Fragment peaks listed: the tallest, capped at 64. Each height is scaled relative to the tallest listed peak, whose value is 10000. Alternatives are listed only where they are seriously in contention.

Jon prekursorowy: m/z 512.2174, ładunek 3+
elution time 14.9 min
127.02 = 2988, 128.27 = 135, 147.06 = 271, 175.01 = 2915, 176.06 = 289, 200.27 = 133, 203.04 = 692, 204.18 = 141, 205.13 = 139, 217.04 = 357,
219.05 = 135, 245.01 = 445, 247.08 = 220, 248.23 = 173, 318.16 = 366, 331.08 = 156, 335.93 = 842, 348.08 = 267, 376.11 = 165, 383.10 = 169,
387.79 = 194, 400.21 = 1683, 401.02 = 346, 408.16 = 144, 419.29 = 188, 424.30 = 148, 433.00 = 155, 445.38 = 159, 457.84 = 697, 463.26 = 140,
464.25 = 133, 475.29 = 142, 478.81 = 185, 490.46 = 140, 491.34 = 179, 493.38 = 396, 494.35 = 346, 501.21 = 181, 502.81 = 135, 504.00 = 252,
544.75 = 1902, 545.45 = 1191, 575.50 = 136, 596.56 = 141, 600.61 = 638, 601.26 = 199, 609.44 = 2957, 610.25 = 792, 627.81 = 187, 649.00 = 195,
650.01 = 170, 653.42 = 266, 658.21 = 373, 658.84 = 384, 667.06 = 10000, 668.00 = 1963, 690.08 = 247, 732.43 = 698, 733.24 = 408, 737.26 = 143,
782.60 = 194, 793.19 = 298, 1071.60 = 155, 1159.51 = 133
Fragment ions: 175.01 y1+ +R, 400.21 y3+ +PQ, 335.93 y6++ +GGR, 457.84 y8++ +DE, 493.38 y9++ +A, 544.75 y10++ +C, 609.44 y11++ +E, 667.06 y12++ +D, 732.43 y13++ +M, 203.04 b2+ +AM, 318.16 b3+ +D, 653.42 y6-NH3+, 401.02 y3+ isotope
Proposed sequence: AMDECADEGGRPQR
Probability correct: 0.99
Modifications: none; Chemical formula: C58H95N21O24S2; Monoisotopic mass: 1533.6300 Da; Intensity explained: 58%; Bonds covered: 9 of 13; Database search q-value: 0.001; Cleavage: one end was not made by the enzyme

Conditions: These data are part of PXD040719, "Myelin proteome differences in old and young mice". The analysed material came from Mus musculus. Experimental condition: strain: C57BL/6J; material: sciatic nerve myelin fraction (pooled nerves); extract: myelin isolated by sucrose gradient ultracentrifugation. Proteins were proteolysed with trypsin. Instrument: Orbitrap Fusion Lumos (fragmentation by HCD). Fragment masses are of low resolution, good to about 0.5 m/z.